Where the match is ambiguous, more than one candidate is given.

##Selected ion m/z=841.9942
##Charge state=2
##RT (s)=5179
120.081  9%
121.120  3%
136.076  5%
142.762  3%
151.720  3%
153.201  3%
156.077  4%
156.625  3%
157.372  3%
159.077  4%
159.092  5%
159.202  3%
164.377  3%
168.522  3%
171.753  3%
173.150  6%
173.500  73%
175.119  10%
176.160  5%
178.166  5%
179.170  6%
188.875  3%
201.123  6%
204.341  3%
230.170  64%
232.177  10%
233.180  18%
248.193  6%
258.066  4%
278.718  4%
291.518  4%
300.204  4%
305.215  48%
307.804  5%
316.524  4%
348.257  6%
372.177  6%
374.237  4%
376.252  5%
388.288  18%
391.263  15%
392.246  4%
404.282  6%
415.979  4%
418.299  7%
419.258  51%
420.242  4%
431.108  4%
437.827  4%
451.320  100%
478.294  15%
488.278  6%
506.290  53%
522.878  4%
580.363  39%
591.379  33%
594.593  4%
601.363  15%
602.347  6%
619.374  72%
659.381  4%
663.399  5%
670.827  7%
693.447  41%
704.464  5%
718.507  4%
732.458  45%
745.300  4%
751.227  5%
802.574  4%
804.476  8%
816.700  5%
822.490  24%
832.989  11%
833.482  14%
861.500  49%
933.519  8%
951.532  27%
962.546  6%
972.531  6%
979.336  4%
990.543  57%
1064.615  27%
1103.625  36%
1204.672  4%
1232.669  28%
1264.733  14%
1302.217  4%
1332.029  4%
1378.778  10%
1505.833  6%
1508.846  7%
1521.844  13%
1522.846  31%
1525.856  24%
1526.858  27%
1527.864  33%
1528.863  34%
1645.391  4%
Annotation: 201.123 (int SI), 305.215 (intact tag), 372.177 (int LEE), 391.263 (a1), 419.258 (b1), 451.320 (y1), 478.294 (a2), 488.278 (b2-H2O), 506.290 (b2), 580.363 (y2), 591.379 (a3), 601.363 (b3-H2O), 602.347 (b3-NH3), 619.374 (b3), 693.447 (y3), 704.464 (a4), 732.458 (b4), 804.476 (y4-H2O), 822.490 (y4), 832.989 (prec-H2O 2+), 833.482 (prec-NH3 2+), 861.500 (b5), 933.519 (y5-H2O), 951.532 (y5), 962.546 (a6), 972.531 (b6-H2O), 990.543 (b6), 1064.615 (y6), 1103.625 (b7), 1204.672 (a8), 1232.669 (b8), 1264.733 (y8)
Rank 1: [TMTpro]-NSILEELEK[TMTpro]
P(correct): 99%
Monoisotopic mass: 1681.9747 Da
Mass error: -0.5 ppm
Intensity explained: 59%
Backbone bonds with an ion: 8 of 8
From protein: Calmodulin-regulated spectrin-associated protein 1 (Camsap1, D3Z8E6)
Precursor neutral mass: 1681.974 Da
Residues whose order the peaks leave open: none

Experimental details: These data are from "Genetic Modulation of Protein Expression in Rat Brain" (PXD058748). The sample under study is from Rattus norvegicus. The digesting enzyme was trypsin. Mass spectrometer Orbitrap Fusion, fragmentation HCD.